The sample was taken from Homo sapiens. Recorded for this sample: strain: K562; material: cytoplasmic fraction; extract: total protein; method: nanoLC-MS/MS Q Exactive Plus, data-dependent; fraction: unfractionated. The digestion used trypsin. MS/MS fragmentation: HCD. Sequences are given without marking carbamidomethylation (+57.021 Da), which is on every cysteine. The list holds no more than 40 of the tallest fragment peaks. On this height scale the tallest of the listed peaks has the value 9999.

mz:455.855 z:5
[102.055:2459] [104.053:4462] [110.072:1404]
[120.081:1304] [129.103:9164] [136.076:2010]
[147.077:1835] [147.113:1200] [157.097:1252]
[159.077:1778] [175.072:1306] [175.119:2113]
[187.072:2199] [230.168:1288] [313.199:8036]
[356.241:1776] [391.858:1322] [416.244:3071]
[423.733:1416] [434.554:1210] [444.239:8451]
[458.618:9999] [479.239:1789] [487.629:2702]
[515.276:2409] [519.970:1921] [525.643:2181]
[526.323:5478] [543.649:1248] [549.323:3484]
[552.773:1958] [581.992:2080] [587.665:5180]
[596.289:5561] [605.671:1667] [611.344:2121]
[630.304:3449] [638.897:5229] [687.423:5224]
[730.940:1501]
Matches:
1) RVGMADANSPPKPLSKPRTPR - 99%
PTMs: none; Calculated monoisotopic mass: 2274.2379 Da; Share of listed intensity explained: 73%; Cleavages seen: 10 of 20; Species: Homo sapiens; Precursor neutral mass: 2274.239 Da
Interpreted peaks: 175.119 (y1); 526.323 (y9++); 638.897 (y11++); 687.423 (y12++); 458.618 (y12+++); 730.940 (y13++); 487.629 (y13+++); 525.643 (y14+++); 549.323 (y15+++); 587.665 (y16+++); 611.344 (y17+++); 313.199 (b3); 444.239 (b4); 515.276 (b5); 630.304 (b6); 120.081 (b2-NH3++); 416.244 (a4); 129.103 (internal VG-CO); 157.097 (internal VG); 159.077 (internal AD-CO); 187.072 (internal AD); 104.053 (immonium M)